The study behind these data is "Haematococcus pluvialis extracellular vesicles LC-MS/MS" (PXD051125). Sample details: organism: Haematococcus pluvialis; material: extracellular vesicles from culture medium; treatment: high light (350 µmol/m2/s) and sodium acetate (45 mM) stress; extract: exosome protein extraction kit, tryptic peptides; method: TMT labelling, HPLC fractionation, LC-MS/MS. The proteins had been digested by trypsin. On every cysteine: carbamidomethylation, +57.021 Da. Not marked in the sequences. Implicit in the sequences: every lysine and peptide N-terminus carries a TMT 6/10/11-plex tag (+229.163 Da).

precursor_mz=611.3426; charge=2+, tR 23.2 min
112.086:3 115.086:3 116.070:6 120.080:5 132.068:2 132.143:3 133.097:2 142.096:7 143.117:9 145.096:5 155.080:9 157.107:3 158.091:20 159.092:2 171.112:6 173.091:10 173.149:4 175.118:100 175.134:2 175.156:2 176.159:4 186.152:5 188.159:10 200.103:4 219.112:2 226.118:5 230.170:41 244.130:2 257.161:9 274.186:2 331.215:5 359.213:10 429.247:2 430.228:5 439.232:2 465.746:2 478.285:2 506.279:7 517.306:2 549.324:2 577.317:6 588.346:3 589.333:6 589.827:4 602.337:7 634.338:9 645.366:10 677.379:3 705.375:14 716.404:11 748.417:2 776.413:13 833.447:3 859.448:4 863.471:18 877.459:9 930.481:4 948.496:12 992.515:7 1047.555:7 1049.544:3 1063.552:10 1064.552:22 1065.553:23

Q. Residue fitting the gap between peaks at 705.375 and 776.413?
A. Spacing 71.038 -> alanine (A), residue mass 71.037.

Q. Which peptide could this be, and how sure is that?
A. EFAGAATAVR
Est. probability: 0.99
Also possible: n/a

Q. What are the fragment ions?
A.
175.118 → y1 +R
274.186 → y2 +V
517.306 → y5 +ATA
588.346 → y6 +A
645.366 → y7 +G
716.404 → y8 +A
863.471 → y9 +F
359.213 → b1 +E
506.279 → b2 +F
577.317 → b3 +A
634.338 → b4 +G
705.375 → b5 +A
776.413 → b6 +A
877.459 → b7 +T
948.496 → b8 +A
157.107 → y1-H2O
158.091 → y1-NH3
257.161 → y2-NH3
429.247 → y4-NH3
859.448 → b7-H2O
930.481 → b8-H2O
331.215 → a1
478.285 → a2
549.324 → a3
677.379 → a5
748.417 → a6
602.337 → precursor-H2O++
143.117 → int. AV-CO
145.096 → int. AT-CO
155.080 → int. AT-H2O
171.112 → int. AV
173.091 → int. AT
200.103 → int. AGA
219.112 → int. FA
226.118 → int. AAT-H2O
244.130 → int. AAT
112.086 → immonium R-NH3
120.080 → immonium F
230.170 → cleaved tag
159.092 → y1-NH3 isotope

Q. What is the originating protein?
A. Uncharacterized protein (HaLaN_07663, A0A699YZI5, Haematococcus lacustris), residues 57 to 66.